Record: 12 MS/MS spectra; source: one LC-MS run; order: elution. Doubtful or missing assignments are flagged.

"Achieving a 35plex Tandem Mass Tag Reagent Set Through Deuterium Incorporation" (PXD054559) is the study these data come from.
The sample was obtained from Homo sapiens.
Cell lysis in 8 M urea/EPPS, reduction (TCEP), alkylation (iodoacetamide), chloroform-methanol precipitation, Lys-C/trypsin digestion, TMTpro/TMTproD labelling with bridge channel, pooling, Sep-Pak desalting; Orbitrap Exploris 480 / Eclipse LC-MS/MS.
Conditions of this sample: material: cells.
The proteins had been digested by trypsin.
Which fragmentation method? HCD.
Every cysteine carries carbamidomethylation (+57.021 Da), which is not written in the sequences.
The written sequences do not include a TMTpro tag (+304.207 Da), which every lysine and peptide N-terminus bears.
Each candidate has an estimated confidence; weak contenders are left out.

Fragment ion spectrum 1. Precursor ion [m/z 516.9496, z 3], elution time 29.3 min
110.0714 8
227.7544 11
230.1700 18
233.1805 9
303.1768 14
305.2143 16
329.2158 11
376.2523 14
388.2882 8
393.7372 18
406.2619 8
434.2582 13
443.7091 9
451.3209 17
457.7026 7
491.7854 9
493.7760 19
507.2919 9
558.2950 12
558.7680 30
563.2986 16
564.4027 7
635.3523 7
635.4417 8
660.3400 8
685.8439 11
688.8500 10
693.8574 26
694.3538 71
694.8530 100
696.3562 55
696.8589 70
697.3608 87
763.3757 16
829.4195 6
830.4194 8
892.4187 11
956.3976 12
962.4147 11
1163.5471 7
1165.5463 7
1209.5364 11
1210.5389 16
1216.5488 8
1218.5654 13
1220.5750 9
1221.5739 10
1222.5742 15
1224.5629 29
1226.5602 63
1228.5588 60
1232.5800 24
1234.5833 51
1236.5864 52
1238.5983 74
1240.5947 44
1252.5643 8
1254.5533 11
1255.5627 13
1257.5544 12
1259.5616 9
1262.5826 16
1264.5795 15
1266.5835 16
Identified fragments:
mz,ion
451.3209,y1 +K
564.4027,y2 +L
635.4417,y3 +A
393.7372,y4(2+) +E[Cation:Na]
493.7760,y6(2+) +AE
558.2950,y7(2+) +E
434.2582,b1 +E
563.2986,b2 +E
763.3757,b4 +AE
406.2619,a1
305.2143,whole tag
Leading candidate: EEAEEALK plus a sodium ion in place of a proton (+21.982 Da), site not determined
Match confidence: 40%
Runners-up: anything else (prob. 60%)
Precursor neutral mass: 1547.827 Da

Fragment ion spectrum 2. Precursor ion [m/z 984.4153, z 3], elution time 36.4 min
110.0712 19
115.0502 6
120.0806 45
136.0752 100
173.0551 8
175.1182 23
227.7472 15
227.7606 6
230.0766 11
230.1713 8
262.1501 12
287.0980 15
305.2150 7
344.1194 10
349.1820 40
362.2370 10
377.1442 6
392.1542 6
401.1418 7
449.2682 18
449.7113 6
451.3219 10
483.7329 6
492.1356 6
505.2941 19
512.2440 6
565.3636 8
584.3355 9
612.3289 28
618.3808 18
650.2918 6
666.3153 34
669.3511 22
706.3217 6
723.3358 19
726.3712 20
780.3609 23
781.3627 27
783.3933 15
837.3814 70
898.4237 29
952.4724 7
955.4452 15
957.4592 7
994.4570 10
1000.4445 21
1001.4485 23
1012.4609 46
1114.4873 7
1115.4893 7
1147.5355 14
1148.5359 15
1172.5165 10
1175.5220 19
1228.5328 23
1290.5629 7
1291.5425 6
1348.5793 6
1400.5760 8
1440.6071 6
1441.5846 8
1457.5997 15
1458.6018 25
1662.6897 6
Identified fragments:
mz,ion
175.1182,y1 +R
262.1501,y2 +S
349.1820,y3 +S
512.2440,y4 +Y
666.3153,y6 +PG
723.3358,y7 +G
780.3609,y8 +G
837.3814,y9 +G
1000.4445,y10 +Y
1114.4873,y11 +N
1228.5328,y13 +GG
1400.5760,y15 +GD
1457.5997,y16 +G
362.2370,b1 +G
449.2682,b2 +S
612.3289,b3 +Y
669.3511,b4 +G
726.3712,b5 +G
783.3933,b6 +G
898.4237,b7 +D
955.4452,b8 +G
1012.4609,b9 +G
1175.5220,b10 +Y
1290.5629,b11 +N[Deamidated]
994.4570,b9-H2O
584.3355,a3
1147.5355,a10
115.0502,internal GG
173.0551,internal GD
230.0766,internal GGD
287.0980,internal GGGD
344.1194,internal DGGN
377.1442,internal N[Deamidated]GFG
392.1542,internal GGNY
120.0806,Imm-F
136.0752,Imm-Y
305.2150,whole tag
1001.4485,y10+i
1115.4893,y11+i
1148.5359,a10+i
1458.6018,y16+i
Leading candidate: GSYGGGDGGYN[Deamidated]GFGGDGGNYGGGPGYSSR
Match confidence: 90%
Runners-up: nothing close
Monoisotopic mass: 2950.2351 Da; Share of listed intensity explained: 79%; Bond coverage: 24 of 28; Precursor neutral mass: 2950.224 Da

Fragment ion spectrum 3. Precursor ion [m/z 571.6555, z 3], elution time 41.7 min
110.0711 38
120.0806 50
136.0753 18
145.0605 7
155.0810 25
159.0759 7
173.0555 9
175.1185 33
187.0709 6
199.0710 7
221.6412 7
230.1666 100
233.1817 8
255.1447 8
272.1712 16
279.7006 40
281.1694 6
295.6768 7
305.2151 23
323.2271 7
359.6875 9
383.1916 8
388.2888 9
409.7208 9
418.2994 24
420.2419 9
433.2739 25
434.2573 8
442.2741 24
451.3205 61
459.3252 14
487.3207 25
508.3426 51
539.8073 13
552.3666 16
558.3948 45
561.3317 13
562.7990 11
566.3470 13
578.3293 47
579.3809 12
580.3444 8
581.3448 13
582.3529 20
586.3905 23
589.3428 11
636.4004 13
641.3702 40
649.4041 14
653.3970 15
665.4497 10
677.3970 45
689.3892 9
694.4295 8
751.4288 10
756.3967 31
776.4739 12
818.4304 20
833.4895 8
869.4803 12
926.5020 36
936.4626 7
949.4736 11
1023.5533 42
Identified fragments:
mz,ion
451.3205,y1 +K
508.3426,y2 +G
579.3809,y3 +A
636.4004,y4 +G
751.4288,y5 +N[Deamidated]
418.2994,b1 +I
578.3293,b2 +C
677.3970,b3 +V
776.4739,b4 +V
833.4895,b5 +G
649.4041,a3
305.2151,whole tag
Leading candidate: ICVVGEN[Deamidated]GAGK
Match confidence: 90%
Runners-up: nothing close
Monoisotopic mass: 1711.9424 Da; Share of listed intensity explained: 25%; Bond coverage: 10 of 10; Precursor neutral mass: 1711.945 Da

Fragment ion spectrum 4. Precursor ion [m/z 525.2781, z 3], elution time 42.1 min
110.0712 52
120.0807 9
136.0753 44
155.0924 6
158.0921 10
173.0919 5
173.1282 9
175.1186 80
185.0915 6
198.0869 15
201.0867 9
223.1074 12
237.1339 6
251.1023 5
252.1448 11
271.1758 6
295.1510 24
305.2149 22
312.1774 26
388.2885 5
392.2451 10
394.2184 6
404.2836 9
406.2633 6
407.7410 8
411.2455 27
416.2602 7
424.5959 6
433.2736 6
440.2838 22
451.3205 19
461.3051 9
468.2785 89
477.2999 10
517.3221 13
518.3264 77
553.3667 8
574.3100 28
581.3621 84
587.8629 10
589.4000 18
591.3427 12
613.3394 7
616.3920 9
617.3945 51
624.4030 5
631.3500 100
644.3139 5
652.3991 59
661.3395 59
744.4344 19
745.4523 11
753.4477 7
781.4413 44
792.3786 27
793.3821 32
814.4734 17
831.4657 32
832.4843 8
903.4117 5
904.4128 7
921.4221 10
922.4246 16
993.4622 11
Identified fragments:
mz,ion
175.1186,y1 +R
312.1774,y2 +H
411.2455,y3 +V
574.3100,y4 +Y
661.3395,y5 +S
792.3786,y6 +M
921.4221,y7 +E
468.2785,b1 +Y
581.3621,b2 +L
652.3991,b3 +A
781.4413,b4 +E
158.0921,y1-NH3
295.1510,y2-NH3
394.2184,y3-NH3
644.3139,y5-NH3
903.4117,y7-H2O
440.2838,a1
553.3667,a2
624.4030,a3
753.4477,a4
173.0919,internal AE-CO
201.0867,internal AE
223.1074,internal SY-CO
237.1339,internal VH
251.1023,internal SY
110.0712,Imm-H
136.0753,Imm-Y
305.2149,whole tag
793.3821,y6+i
904.4128,y7-H2O+i
922.4246,y7+i
Leading candidate: YLAEMSYVHR isolated at M+1
Match confidence: 99%
Runners-up: nothing close
Monoisotopic mass: 1571.8091 Da; Share of listed intensity explained: 60%; Bond coverage: 9 of 9; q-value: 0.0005; Precursor neutral mass: 1572.812 Da (M+1 peak)

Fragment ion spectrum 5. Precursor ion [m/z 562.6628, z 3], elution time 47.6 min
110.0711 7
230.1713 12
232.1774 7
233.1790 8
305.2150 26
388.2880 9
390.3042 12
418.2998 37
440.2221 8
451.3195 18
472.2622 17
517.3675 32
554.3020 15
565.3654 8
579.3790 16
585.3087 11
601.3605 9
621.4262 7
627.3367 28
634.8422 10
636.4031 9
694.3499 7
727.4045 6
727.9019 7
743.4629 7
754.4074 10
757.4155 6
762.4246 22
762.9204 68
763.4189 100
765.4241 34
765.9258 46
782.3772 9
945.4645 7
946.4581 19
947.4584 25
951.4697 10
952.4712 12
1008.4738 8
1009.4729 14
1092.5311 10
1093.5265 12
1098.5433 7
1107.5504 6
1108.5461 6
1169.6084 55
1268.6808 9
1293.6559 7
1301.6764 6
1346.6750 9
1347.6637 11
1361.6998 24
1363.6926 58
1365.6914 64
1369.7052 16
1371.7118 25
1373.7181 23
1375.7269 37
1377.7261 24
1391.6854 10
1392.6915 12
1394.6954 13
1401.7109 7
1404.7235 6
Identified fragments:
mz,ion
451.3195,y1 +K
579.3790,y2 +Q
472.2622,y6(2+)
1169.6084,y8 +PE
585.3087,y8(2+)
1268.6808,y9 +V
634.8422,y9(2+)
418.2998,b1 +L
517.3675,b2 +V
743.4629,b4 +PE
390.3042,a1
305.2150,whole tag
Leading candidate: LVPEAVGDQK with a sodium ion in place of a proton (+21.982 Da) (unlocalised)
Match confidence: 90%
Runners-up: nothing close
Precursor neutral mass: 1684.967 Da

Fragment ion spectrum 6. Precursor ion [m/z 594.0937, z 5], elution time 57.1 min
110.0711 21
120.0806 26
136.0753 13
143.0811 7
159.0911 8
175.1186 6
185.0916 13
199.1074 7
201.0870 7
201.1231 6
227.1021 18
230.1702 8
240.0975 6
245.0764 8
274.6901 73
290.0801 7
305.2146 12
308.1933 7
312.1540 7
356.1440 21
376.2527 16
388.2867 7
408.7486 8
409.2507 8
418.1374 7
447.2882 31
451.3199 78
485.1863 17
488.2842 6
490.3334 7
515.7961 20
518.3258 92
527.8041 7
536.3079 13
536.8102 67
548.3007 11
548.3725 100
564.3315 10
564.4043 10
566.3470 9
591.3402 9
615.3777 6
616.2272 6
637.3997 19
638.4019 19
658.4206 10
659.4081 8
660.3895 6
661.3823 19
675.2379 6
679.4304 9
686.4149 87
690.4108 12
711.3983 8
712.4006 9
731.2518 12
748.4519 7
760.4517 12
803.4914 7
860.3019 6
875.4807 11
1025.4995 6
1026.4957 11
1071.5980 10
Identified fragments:
mz,ion
451.3199,y1 +K
548.3725,y2 +P
274.6901,y2(2+)
748.4519,y4 +AE
376.2527,b1 +A
447.2882,b2 +A
518.3258,b3 +A
615.3777,b4 +P
686.4149,b5 +A
659.4081,y3-H2O
660.3895,y3-NH3
490.3334,a3
658.4206,a5
143.0811,internal AA
199.1074,internal PE-CO
201.0870,internal AE
227.1021,internal PE
245.0764,internal DE
290.0801,internal EC
356.1440,internal PEE
418.1374,internal CEQ
485.1863,internal PEEE
616.2272,internal PEEEM
731.2518,internal PEEEMD
305.2146,whole tag
Leading candidate: AAAPAPEEEMDECEQALAAEPK isolated at M+1
Match confidence: 90%
Runners-up: nothing close
Monoisotopic mass: 2964.4342 Da; Share of listed intensity explained: 58%; Bond coverage: 8 of 21; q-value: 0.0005; Precursor neutral mass: 2965.432 Da (M+1 peak)

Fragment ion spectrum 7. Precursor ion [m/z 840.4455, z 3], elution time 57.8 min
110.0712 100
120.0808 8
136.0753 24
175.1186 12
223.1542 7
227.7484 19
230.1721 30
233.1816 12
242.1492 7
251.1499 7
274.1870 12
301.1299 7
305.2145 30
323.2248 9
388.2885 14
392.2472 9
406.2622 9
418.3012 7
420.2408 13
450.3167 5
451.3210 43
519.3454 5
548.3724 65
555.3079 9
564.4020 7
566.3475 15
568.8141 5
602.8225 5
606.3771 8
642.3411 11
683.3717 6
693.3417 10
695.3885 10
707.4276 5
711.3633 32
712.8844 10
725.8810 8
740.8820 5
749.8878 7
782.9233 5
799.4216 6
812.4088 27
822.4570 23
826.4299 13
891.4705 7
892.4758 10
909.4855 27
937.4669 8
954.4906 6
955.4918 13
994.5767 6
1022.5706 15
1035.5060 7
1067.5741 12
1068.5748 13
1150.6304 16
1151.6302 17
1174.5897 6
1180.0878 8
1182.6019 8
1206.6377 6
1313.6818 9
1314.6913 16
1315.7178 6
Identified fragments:
mz,ion
451.3210,y1 +K
566.3475,y2 +D
695.3885,y3 +E
826.4299,y4 +M
954.4906,y5 +Q
1067.5741,y6 +L
602.8225,y7(2+) +H
406.2622,b1 +T
519.3454,b2 +L
606.3771,b3 +S
707.4276,b4 +T
822.4570,b5 +D
909.4855,b6 +S
1022.5706,b7 +I
1150.6304,b8 +Q
1313.6818,b9 +Y
725.8810,b10(2+) +H
937.4669,y5-NH3
891.4705,b6-H2O
994.5767,a7
223.1542,internal HL-CO
242.1492,internal IQ
251.1499,internal HL
301.1299,internal YH
110.0712,Imm-H
136.0753,Imm-Y
305.2145,whole tag
892.4758,b6-H2O+i
955.4918,y5+i
1068.5748,y6+i
1151.6302,b8+i
1314.6913,b9+i
Leading candidate: TLSTDSIQYHLQMEDK isolated at M+2
Match confidence: 99%
Runners-up: nothing close
Monoisotopic mass: 2516.3078 Da; Share of listed intensity explained: 56%; Bond coverage: 15 of 15; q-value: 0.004; Precursor neutral mass: 2518.315 Da (M+2 peak)

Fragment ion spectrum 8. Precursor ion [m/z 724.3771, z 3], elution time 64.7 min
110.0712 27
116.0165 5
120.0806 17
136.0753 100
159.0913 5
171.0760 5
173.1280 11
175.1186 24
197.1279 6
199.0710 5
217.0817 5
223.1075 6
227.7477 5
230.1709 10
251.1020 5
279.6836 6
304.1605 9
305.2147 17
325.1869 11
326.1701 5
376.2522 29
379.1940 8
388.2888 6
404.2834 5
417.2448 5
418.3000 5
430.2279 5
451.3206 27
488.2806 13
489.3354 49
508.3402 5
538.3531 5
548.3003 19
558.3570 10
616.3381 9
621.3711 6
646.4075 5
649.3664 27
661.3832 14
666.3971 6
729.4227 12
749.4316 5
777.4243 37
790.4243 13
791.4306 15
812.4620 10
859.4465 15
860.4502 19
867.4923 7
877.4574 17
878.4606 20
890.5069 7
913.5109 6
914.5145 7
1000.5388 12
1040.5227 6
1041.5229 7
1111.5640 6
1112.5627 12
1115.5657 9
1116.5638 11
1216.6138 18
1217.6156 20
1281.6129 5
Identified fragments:
mz,ion
175.1186,y1 +R
304.1605,y2 +E
417.2448,y3 +I
488.2806,y4 +A
616.3381,y5 +Q
729.4227,y6 +L
376.2522,b1 +A
489.3354,b2 +L
649.3664,b3 +C
777.4243,b4 +Q
890.5069,b5 +I
812.4620,y7-CH4SO
913.5109,y8-CH4SO
1000.5388,y9-CH4SO
1115.5657,y10-CH4SO
1216.6138,y11-CH4SO
621.3711,a3
749.4316,a4
305.2147,whole tag
914.5145,y8-CH4SO+i
1116.5638,y10-CH4SO+i
1217.6156,y11-CH4SO+i
Leading candidate: ALCQITDSTM[Oxidation]LQAIER isolated at M+1
Match confidence: 99%
Runners-up: nothing close
Monoisotopic mass: 2169.1094 Da; Share of listed intensity explained: 41%; Bond coverage: 11 of 15; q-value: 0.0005; Precursor neutral mass: 2170.109 Da (M+1 peak)

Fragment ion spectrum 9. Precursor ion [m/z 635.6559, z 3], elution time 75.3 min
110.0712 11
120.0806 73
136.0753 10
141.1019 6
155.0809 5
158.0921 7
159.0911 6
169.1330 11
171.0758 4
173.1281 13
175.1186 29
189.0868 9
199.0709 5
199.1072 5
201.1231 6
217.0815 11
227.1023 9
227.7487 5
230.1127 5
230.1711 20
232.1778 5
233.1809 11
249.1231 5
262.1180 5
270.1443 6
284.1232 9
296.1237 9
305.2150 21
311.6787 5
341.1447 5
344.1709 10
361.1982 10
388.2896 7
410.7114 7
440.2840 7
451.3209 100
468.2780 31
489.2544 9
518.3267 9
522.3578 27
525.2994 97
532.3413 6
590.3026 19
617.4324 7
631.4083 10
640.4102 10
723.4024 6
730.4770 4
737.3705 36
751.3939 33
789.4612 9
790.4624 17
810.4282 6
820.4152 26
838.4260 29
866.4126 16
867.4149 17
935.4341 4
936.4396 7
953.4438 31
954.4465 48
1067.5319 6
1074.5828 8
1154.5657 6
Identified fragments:
mz,ion
175.1186,y1 +R
361.1982,y2 +W
489.2544,y3 +Q
590.3026,y4 +T
737.3705,y5 +F
866.4126,y6 +E
953.4438,y7 +S
468.2780,b1 +Y
525.2994,b2 +G
751.3939,b4 +PE
838.4260,b5 +S
158.0921,y1-NH3
344.1709,y2-NH3
935.4341,y7-H2O
820.4152,b5-H2O
440.2840,a1
723.4024,a4
810.4282,a5
155.0809,internal GP
173.1281,internal SL-CO
189.0868,internal ES-CO
199.0709,internal ES-H2O
199.1072,internal PE-CO
201.1231,internal SL
217.0815,internal ES
227.1023,internal PE
230.1127,internal TQ
249.1231,internal FT
284.1232,internal GPE
120.0806,Imm-F
136.0753,Imm-Y
159.0911,Imm-W
305.2150,whole tag
867.4149,y6+i
936.4396,y7-H2O+i
954.4465,y7+i
Leading candidate: YGPESLSEFTQWR isolated at M+1
Match confidence: 99%
Runners-up: nothing close
Monoisotopic mass: 1902.9437 Da; Share of listed intensity explained: 66%; Bond coverage: 11 of 12; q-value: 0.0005; Precursor neutral mass: 1903.946 Da (M+1 peak)

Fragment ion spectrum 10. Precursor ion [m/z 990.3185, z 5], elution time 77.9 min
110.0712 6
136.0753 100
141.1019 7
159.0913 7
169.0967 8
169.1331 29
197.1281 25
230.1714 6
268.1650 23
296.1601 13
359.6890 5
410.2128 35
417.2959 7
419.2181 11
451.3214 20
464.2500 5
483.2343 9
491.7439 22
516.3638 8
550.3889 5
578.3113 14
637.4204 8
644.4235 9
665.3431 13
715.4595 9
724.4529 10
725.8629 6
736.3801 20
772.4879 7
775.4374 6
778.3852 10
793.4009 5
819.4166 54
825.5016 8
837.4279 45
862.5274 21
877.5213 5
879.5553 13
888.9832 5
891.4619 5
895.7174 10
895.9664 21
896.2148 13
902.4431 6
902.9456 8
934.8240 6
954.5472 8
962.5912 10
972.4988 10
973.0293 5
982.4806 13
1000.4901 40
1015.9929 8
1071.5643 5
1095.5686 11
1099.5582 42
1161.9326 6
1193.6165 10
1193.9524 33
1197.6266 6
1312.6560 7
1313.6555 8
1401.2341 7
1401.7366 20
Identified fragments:
mz,ion
451.3214,y1 +K
550.3889,y2 +V
637.4204,y3 +S
724.4529,y4 +S
825.5016,y5 +T
954.5472,y6 +E
1197.6266,y8 +QD
1312.6560,y9 +D
902.4431,y13(2+)
1401.2341,y19(2+)
1193.6165,y26(3+)
578.3113,b3 +GSE
665.3431,b4 +S
736.3801,b5 +A
837.4279,b6 +T
1000.4901,b7 +Y
1099.5582,b8 +V
819.4166,b6-H2O
982.4806,b7-H2O
972.4988,a7
1071.5643,a8
141.1019,internal AP-CO
169.0967,internal AP
169.1331,internal VP-CO
197.1281,internal VP
268.1650,internal PVA
296.1601,internal PPT
464.2500,internal PPTPA
483.2343,internal PAWQ
772.4879,internal PEIK
110.0712,Imm-H
136.0753,Imm-Y
159.0913,Imm-W
902.9456,y13(2+)+i
1193.9524,y26(3+)+i
1313.6555,y9+i
1401.7366,y19(2+)+i
Leading candidate: GSESATYVPVAPPTPAWQPEIKPEPAWHDQDETSSVK isolated at M+3
Match confidence: 90%
Runners-up: nothing close
Monoisotopic mass: 4943.5439 Da; Share of listed intensity explained: 70%; Bond coverage: 17 of 36; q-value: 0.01; Precursor neutral mass: 4946.556 Da (M+3 peak)

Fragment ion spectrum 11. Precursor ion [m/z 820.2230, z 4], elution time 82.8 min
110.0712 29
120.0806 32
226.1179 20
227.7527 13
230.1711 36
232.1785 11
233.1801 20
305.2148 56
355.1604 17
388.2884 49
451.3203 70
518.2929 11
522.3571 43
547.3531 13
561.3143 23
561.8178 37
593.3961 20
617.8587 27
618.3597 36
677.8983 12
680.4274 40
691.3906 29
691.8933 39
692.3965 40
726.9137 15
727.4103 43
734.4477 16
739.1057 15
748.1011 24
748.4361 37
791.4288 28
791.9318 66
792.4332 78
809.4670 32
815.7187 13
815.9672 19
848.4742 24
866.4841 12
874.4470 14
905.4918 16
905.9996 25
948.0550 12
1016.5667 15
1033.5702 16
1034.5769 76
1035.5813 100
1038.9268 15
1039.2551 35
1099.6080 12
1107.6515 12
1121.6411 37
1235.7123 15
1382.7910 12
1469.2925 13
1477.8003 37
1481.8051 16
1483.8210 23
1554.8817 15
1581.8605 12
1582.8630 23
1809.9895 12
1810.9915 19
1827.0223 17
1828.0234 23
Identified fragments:
mz,ion
451.3203,y1 +K
522.3571,y2 +A
593.3961,y3 +A
680.4274,y4 +S
809.4670,y5 +E
1034.5769,y7 +PQ
1121.6411,b7
561.3143,b7(2+)
617.8587,b8(2+) +L
691.3906,b9(2+) +F
726.9137,b10(2+) +A
1581.8605,b11 +E
791.4288,b11(2+)
792.4332,y5-NH3
1016.5667,y7-H2O
355.1604,internal PQE
120.0806,Imm-F
305.2148,whole tag
561.8178,b7(2+)+i
618.3597,b8(2+)+i
691.8933,b9(2+)+i
692.3965,b9(2+)+2i
727.4103,b10(2+)+i
791.9318,b11(2+)+i
1035.5813,y7+i
1582.8630,b11+i
Leading candidate: FRPLSSELFAELNKPQESAAK isolated at M+3
Match confidence: 70%
Runners-up: FRPLSSELFAELN[Deamidated]KPQESAAK isolated at M+2 (prob. 25%)
Precursor neutral mass: 3276.863 Da (M+3 peak)

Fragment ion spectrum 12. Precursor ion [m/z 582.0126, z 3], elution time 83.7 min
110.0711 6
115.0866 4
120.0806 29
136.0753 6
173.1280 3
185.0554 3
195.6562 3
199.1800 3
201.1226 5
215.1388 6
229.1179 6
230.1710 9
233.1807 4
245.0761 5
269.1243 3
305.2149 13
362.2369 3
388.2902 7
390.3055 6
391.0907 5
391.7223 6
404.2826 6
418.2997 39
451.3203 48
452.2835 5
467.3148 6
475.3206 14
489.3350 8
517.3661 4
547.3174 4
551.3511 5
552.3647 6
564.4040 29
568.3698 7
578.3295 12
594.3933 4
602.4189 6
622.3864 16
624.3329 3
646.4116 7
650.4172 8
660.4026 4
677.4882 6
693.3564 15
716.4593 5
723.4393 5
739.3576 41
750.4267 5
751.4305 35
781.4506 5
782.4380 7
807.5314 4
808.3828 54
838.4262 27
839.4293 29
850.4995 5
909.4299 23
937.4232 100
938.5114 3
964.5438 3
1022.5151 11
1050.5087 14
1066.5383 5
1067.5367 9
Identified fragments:
mz,ion
451.3203,y1 +K
564.4040,y2 +I
677.4882,y3 +I
452.2835,b1 +F
624.3329,b3 +GD
739.3576,b4 +D
838.4262,b5 +V
1066.5383,b7 +VE
551.3511,y7-H2O(2+)
120.0806,Imm-F
305.2149,whole tag
839.4293,b5+i
1067.5367,b7+i
Leading candidate: FGDDVVEIIK isolated at M+1
Match confidence: 99%
Runners-up: nothing close
Monoisotopic mass: 1742.0111 Da; Share of listed intensity explained: 32%; Bond coverage: 7 of 9; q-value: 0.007; Precursor neutral mass: 1743.016 Da (M+1 peak)